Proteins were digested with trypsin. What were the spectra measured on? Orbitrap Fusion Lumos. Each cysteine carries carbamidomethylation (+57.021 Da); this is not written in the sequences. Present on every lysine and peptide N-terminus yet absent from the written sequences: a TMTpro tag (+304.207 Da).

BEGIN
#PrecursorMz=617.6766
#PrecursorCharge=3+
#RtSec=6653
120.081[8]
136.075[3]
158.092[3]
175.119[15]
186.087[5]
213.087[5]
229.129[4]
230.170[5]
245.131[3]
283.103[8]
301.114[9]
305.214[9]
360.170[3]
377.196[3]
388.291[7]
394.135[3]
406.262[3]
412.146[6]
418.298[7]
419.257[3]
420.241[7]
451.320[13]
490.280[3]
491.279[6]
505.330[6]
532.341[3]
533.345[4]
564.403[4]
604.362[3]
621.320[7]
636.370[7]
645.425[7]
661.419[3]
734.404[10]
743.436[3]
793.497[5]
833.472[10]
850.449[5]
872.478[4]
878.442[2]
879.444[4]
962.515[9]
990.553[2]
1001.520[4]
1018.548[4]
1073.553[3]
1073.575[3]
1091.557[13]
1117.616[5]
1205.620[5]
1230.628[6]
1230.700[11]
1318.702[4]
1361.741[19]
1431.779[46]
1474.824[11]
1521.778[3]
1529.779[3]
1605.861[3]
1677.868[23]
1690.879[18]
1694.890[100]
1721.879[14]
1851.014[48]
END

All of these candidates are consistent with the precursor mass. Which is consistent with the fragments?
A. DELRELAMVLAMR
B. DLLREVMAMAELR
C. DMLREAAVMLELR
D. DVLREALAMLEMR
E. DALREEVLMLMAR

Candidate E.

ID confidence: 99%
Fragment matches:
y1-NH3	158.092
y1	175.119
y2-NH3	229.129
cleaved tag	305.214
y3-NH3	360.170
y3	377.196
b1	420.241
y4	490.280
b2	491.279
b3	604.362
y5	621.320
y6	734.404
b4-NH3	743.436
y7	833.472
b5-NH3	872.478
y8	962.515
a6	990.553
b6-NH3	1001.520
b6	1018.548
y9-H2O	1073.553
y9	1091.557
b7	1117.616
y10-NH3	1230.628
b8	1230.700
b9	1361.741
y12	1431.779
b10	1474.824
b11	1605.861
parent	1851.014